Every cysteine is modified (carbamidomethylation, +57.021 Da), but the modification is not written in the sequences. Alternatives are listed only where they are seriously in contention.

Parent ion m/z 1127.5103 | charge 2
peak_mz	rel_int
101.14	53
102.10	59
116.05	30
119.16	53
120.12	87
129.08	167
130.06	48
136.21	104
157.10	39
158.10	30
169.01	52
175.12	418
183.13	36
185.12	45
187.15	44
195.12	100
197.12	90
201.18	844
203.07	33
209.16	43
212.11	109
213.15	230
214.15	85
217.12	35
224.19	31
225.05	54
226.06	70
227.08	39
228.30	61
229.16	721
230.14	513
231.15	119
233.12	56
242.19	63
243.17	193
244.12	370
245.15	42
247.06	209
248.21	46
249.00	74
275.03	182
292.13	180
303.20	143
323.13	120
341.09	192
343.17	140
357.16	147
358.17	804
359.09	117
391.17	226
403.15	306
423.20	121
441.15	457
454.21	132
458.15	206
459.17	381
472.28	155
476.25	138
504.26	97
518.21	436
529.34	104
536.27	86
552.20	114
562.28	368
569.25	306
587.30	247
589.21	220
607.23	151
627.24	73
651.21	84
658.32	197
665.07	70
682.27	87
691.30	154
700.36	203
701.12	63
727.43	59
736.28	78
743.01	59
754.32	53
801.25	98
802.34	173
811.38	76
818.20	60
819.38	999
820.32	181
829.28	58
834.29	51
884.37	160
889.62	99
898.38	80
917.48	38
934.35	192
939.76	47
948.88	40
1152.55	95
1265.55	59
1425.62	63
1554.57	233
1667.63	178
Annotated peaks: 819.38 -> y6, 201.18 -> a2, 358.17 -> b3, 229.16 -> b2, 441.15 -> b4-18, 175.12 -> y1, 459.17 -> b4, 562.28 -> y4, 569.25 -> b5-18, 587.30 -> b5, 1554.57 -> y12, 700.36 -> b6, 341.09 -> b3-17, 934.35 -> y7, 820.32 -> y6 M+1, 1667.63 -> y13, 802.34 -> y6-17, 691.30 -> y5, 303.20 -> y2, 359.09 -> b3 M+1, 212.11 -> b2-17, 889.62 -> y14-18(2+), 1152.55 -> y9, 682.27 -> b6-18, 898.38 -> y14(2+), 811.38 -> b7-18, 1425.62 -> y11, 1265.55 -> y10, 829.28 -> b7, 834.29 -> y13(2+), 948.88 -> y15(2+), 157.10 -> y1-18, 917.48 -> y7-17
Candidates:
1. DLETQIECLMSDQECVKR [99%]
Modified residues: only the fixed ones
Molecular formula: C90H152N26O35S3
Calculated monoisotopic mass: 2253.0076 Da
Mass error: -0.7 ppm
Bonds covered: 14 of 17
Neutral mass: 2253.006 Da
Order not fixed by the main ion series: D1-L2, M10-S11, C15-V16

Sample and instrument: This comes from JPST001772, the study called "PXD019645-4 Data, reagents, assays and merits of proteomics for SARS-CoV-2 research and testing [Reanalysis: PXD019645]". Digestion protease: trypsin. Tandem mass spectra were obtained on Orbitrap Fusion Lumos. Expect fragment mass errors of up to 0.5 m/z.